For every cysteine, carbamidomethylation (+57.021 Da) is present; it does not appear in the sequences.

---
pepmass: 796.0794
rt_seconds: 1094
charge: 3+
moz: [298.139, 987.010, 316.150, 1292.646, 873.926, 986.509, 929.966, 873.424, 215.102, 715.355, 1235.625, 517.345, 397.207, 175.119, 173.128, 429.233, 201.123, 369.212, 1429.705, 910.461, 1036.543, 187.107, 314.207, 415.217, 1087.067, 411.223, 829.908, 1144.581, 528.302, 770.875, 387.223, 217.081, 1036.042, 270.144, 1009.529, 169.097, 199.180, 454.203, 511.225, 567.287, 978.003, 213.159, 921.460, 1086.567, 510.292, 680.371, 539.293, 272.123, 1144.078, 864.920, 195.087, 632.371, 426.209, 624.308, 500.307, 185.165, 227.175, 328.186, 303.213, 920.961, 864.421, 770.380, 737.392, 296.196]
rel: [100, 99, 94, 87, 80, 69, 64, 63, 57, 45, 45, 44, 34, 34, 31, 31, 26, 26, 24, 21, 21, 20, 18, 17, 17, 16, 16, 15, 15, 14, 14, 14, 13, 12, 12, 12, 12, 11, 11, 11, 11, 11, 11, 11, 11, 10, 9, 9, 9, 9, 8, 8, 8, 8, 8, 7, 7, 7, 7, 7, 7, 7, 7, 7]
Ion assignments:
173.128 internal TV-CO
175.119 y1
185.165 internal VL-CO
187.107 a2
195.087 internal HG
199.180 internal LI-CO
201.123 internal TV
213.159 internal VL
215.102 b2
217.081 internal DT
227.175 internal LI
296.196 internal TVL-H2O
298.139 b3-H2O
303.213 y2
314.207 internal TVL
316.150 b3
387.223 a4
397.207 b4-H2O
415.217 b4
429.233 internal DTVL
454.203 internal STQH
500.307 a5
510.292 b5-H2O
517.345 y4
528.302 b5
632.371 y5
715.355 y12++
770.380 y13-H2O++
770.875 y13-NH3++
829.908 y14++
864.421 y15-H2O++
864.920 y15-H2O++ 13C
873.424 y15++
873.926 y15++ 13C
910.461 y7
920.961 y16-H2O++
921.460 y16-NH3++
929.966 y16++
978.003 y17-NH3++
986.509 y17++
987.010 y17++ 13C
1009.529 y8
1036.042 y18++
1036.543 y18++ 13C
1086.567 y19++
1087.067 y19++ 13C
1144.078 y20++
1144.581 y20++ 13C
1235.625 y10
1292.646 y11
1429.705 y12
Possible sequences:
1) VDTVLISTQHGPEVDYDTIKR [0.99]
Modified residues: none | Mass error: -0.5 ppm | Explained intensity: 91% | Bonds covered: 16 of 20 | Source protein: S-adenosylmethionine synthase (metK, A3DHM4) | Residues: 192-212 | Taxon: Acetivibrio thermocellus | Order not shown by the fragments: T8-Q9, P12-E13, D15-Y16, T18-I19

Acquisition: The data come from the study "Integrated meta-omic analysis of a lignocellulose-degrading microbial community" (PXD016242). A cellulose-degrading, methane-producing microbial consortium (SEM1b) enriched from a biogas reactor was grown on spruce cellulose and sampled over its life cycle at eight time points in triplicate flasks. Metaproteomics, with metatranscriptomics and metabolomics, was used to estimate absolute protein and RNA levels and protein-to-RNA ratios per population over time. Conditions of this sample: organism: SEM1b microbial consortium (Ruminiclostridium thermocellum, Coprothermobacter proteolyticus, Methanothermobacter thermautotrophicus and others); material: cells from culture; medium: spruce cellulose medium; time: 18 h. The digestion used trypsin. Spectra were recorded on Q Exactive using HCD fragmentation.